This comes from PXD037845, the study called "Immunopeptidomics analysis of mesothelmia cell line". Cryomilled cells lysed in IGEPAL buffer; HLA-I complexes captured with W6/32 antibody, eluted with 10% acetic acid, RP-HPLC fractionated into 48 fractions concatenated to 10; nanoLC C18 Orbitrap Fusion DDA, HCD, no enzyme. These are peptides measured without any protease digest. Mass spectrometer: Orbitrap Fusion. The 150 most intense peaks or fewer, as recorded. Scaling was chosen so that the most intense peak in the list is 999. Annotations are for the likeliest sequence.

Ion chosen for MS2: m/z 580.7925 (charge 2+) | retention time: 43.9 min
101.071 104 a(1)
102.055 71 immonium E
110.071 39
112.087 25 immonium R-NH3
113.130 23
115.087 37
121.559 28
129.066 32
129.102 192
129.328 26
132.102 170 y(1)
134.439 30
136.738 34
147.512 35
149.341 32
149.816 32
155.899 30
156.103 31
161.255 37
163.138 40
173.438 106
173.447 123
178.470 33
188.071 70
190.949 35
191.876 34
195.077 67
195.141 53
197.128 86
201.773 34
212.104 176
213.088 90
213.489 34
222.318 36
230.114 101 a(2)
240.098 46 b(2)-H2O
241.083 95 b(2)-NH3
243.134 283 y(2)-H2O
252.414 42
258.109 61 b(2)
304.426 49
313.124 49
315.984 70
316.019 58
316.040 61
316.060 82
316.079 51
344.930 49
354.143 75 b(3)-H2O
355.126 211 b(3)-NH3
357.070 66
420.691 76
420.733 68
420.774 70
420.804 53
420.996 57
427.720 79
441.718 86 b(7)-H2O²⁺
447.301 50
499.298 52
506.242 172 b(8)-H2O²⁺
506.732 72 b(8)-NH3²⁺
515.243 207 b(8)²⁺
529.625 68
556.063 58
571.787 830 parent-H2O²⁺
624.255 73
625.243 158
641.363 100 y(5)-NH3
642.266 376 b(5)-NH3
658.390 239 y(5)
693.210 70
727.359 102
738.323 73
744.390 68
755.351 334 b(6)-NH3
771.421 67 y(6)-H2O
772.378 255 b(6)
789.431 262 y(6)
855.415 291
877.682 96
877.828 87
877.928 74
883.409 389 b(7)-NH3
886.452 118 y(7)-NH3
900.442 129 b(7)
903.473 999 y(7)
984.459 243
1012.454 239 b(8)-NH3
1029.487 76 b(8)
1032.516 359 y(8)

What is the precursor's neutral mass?
Neutral mass: 1159.570 Da; formula: (m/z − 1.00728) × 2.

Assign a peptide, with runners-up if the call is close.
- QENMRLQEL, almost certain

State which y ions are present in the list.
y1, y5, y6, y7 and y8.

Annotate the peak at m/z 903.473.
m/z 903.473: y(7), the last 7 residues (NMRLQEL), charge 1+.